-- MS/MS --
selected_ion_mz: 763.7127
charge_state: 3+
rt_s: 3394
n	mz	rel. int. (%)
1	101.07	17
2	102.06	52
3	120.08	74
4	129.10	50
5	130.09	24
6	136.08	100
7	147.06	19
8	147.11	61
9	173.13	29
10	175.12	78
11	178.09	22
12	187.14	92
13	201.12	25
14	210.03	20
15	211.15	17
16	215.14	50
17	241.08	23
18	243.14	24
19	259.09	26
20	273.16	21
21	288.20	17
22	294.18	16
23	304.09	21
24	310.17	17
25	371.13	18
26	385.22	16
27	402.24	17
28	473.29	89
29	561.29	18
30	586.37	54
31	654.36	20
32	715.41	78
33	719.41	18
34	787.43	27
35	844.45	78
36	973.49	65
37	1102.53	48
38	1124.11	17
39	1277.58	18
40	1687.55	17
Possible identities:
#1 [Carbamyl]-TIEQSLLEVMEEEELANLR [99%]
Mods: carbamylation on the N-terminus
Chemical formula: C96H161N25O37S
Calculated mass: 2288.1206 Da
Intensity explained: 41%
Source protein: Radial spoke head protein 3 homolog (RSPH3, Q86UC2)
Residues: 325-343
Measured neutral mass: 2288.116 Da
Ion assignments: imm Q (101.07); imm E (102.06); y1 (175.12); y2 (288.20); y3-NH3 (385.22); y3 (402.24); y4 (473.29); y5 (586.37); y6 (715.41); y7 (844.45); y8 (973.49); y9 (1102.53)

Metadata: The sample originates from Homo sapiens. Sample conditions: material: ejaculated spermatozoa. Proteolysis was carried out with trypsin. Peptide fragmentation: HCD.